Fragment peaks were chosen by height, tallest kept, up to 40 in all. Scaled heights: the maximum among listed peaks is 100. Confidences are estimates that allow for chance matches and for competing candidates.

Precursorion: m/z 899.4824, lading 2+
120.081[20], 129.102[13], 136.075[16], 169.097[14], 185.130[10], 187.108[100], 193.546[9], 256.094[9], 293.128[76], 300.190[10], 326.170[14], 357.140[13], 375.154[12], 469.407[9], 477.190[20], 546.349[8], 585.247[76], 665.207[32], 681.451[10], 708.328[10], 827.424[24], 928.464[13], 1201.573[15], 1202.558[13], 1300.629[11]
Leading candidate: DDGLKNALTGTDVVVIPA - 0.90
Formula: C78H132N20O28; Monoisotopic mass: 1796.9520 Da; Intensity explained: 34%; Bond coverage: 6 of 17; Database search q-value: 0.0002; Measured neutral mass: 1796.950 Da; Order taken from the database: D1-L8, G10-D12, P17-A18
Fragment annotation:
* 187.108 = y2
* 827.424 = b8
* 1201.573 = b12
* 169.097 = y2-H2O
* 928.464 = b9
* 1300.629 = b13
* 300.190 = y3

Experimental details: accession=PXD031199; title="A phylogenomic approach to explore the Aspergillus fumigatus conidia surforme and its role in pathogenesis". Experimental condition: material: conidial surface peptides (trypsin shaving); medium: potato dextrose agar. Proteolytic enzyme: trypsin. Instrument of acquisition: Q Exactive HF.